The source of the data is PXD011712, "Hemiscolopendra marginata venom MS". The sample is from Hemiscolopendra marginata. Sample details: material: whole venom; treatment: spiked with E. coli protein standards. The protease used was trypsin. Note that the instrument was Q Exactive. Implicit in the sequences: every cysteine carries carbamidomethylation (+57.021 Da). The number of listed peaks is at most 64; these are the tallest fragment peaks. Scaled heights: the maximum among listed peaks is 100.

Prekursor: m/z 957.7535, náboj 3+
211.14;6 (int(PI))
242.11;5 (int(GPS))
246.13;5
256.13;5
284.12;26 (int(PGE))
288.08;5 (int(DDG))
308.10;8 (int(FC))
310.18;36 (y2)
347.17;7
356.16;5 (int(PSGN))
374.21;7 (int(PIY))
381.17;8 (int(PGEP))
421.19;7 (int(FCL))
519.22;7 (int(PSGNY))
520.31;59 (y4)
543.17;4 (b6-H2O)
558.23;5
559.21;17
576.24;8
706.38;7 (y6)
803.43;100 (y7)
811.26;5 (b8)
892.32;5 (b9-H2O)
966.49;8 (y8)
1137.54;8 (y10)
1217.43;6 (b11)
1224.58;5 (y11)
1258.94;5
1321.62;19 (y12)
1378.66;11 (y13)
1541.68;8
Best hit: SADDGDSYVFCLYGPSGNYPGEPIYK (0.90)
Modifications: only the fixed ones
Elemental formula: C129H179N29O44S
Calculated mass: 2870.2381 Da
Mass error: +0.2 ppm
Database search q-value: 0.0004
Protein match: Cysteine-rich venom protein (A0A646QFR5)
Protein positions: 165-190